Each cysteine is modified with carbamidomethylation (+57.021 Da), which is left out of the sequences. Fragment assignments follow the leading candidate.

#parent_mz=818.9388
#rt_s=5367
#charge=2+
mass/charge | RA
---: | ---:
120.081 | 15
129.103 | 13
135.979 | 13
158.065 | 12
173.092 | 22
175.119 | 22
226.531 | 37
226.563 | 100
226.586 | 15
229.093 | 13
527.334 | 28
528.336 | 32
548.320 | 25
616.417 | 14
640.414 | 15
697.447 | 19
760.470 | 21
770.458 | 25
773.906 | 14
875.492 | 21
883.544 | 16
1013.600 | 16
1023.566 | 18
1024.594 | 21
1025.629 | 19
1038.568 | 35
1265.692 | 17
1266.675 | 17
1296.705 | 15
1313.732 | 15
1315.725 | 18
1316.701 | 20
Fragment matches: {"y8": 1038.568, "y4": 548.320, "b2": 173.092, "y1": 175.119, "y7": 875.492, "y6": 760.470, "y10": 1265.692}
Proposed sequence: TAAQNIYDLVPYLR [99%]
Modifications: none
Elemental formula: C75H117N19O22
Bond coverage: 7 of 13
Order not shown by the fragments: T1-A2, A3-Q4, N5-I6, L9-V10, P11-L13

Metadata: In terms of species, the sample is from Fomitopsis pinicola. The peptides come from proteins digested with trypsin. MS used: Orbitrap Exploris 480.